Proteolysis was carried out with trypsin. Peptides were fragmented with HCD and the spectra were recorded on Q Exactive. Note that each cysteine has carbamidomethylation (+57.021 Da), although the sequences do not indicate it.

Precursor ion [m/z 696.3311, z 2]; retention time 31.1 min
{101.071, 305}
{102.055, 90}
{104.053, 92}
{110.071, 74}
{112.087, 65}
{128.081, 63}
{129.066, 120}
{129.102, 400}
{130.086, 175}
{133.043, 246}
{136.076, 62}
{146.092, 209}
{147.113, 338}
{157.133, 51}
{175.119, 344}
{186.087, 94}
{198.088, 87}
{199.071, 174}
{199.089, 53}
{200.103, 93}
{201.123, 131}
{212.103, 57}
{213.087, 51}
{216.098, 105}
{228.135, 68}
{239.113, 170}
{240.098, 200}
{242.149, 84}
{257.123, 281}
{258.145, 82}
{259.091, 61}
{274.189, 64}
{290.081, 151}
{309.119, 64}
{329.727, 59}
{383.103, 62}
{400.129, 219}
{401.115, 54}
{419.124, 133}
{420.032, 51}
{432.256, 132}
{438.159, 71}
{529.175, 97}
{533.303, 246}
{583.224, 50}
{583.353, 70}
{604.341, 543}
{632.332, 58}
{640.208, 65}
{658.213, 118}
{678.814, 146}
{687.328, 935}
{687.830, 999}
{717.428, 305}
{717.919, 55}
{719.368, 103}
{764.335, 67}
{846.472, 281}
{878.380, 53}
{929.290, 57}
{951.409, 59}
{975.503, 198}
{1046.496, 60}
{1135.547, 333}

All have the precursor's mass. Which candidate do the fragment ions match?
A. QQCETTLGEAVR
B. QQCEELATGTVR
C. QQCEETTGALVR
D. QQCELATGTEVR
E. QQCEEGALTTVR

Final answer: B, QQCEELATGTVR.

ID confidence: very strong
Interpreted peaks:
* 101.071 = a1
* 102.055 = imm E
* 112.087 = imm R-17
* 133.043 = imm C(cam)
* 175.119 = y1
* 201.123 = internal TV
* 239.113 = b2-18
* 240.098 = b2-17
* 257.123 = b2
* 258.145 = internal GTV
* 259.091 = internal EE
* 274.189 = y2
* 290.081 = internal CE
* 400.129 = b3-17
* 401.115 = internal CEE-18
* 419.124 = internal CEE
* 432.256 = y4
* 529.175 = b4-17
* 533.303 = y5
* 604.341 = y6
* 658.213 = b5-17
* 687.328 = parent-18^2
* 687.830 = parent-17^2
* 717.428 = y7
* 846.472 = y8
* 975.503 = y9
* 1135.547 = y10